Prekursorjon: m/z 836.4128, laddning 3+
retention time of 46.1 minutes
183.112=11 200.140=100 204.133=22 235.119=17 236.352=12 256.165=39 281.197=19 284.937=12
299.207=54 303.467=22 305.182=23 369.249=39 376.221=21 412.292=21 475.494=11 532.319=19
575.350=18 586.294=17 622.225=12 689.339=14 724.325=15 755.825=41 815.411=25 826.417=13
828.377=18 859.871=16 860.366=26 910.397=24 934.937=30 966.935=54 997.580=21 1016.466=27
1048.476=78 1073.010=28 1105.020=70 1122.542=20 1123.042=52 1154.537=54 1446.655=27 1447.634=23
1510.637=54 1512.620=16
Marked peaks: y2 = 204.133; y3 = 305.182; y4 = 376.221; y8 = 860.366; y14 = 1510.637; y14²⁺ = 755.825; y16²⁺ = 859.871; y17²⁺ = 910.397; y18²⁺ = 966.935; y19²⁺ = 1048.476; y20²⁺ = 1105.020; y21²⁺ = 1154.537; b2 = 200.140; b3 = 299.207; b4 = 412.292; b5 = 575.350; b9 = 997.580; y14-CH4SO = 1446.655; y18-CH4SO²⁺ = 934.937; y19-CH4SO²⁺ = 1016.466; y20-CH4SO²⁺ = 1073.010; y21-CH4SO²⁺ = 1122.542; b2-NH3 = 183.112; b3-H2O = 281.197; b15-H2O²⁺ = 815.411; int(HP) = 235.119; y21-CH4SO²⁺+i = 1123.042
Hits:
- AKVLYITAHPHDEATSYSM[Oxidation]ATGK 99%
Modified residues: oxidation on M19
Precursor error: +0.1 ppm
Explained intensity: 77%
Bond coverage: 11 of 22
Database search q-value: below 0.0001
Protein's organism: Bacillus atrophaeus
Neutral mass: 2506.217 Da
Residues the ladder does not order: A1-K2, A8-H9, P10-T15, S16-M19, G22-K23

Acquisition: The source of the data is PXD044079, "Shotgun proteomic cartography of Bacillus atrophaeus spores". Derived from Bacillus atrophaeus ATCC 9372. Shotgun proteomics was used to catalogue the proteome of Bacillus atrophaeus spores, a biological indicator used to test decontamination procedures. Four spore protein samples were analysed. enzyme=trypsin. The data come from Q Exactive HF.